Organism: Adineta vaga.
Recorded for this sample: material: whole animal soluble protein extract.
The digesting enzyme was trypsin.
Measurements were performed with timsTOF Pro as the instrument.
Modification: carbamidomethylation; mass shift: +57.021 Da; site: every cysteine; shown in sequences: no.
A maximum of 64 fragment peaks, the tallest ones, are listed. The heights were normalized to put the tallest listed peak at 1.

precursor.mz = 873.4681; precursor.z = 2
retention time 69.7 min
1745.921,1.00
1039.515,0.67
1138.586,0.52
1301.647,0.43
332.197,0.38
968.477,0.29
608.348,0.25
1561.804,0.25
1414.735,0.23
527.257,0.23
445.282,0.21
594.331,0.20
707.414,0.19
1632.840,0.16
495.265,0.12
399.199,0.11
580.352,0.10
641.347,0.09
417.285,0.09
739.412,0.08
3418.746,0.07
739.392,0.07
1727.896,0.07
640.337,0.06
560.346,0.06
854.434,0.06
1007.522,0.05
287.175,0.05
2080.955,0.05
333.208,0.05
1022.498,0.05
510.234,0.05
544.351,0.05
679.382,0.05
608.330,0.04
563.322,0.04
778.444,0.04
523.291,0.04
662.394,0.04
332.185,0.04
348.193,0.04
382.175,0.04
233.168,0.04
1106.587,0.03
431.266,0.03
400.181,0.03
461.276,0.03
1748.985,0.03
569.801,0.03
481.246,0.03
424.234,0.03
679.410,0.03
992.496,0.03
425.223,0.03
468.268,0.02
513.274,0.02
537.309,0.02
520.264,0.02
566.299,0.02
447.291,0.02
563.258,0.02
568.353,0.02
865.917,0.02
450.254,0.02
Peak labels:
399.199  y3 +HDK
527.257  y4 +Q
640.337  y5 +I
739.412  y6 +V
854.434  y7 +D
968.477  y8 +N
1039.515  y9 +A
520.264  y9^2
1138.586  y10 +V
569.801  y10^2
1301.647  y11 +Y
1414.735  y12 +L
1561.804  y13 +F
1632.840  y14 +A
332.197  b3 +IAF
445.282  b4 +L
608.348  b5 +Y
707.414  b6 +V
778.444  b7 +A
1007.522  b9 +ND
1106.587  b10 +V
382.175  y3-NH3
510.234  y4-NH3
1022.498  y9-NH3
417.285  a4
580.352  a5
1745.921  p
400.181  int. VAND
495.265  int. AFLY
523.291  int. FLYV
Match: IAFLYVANDVIQHDK (0.99)
Error: +3.9 ppm | Share of listed intensity explained: 80% | Cleavages seen: 12 of 14 | Precursor neutral mass: 1744.922 Da | Order taken from the database: H13-K15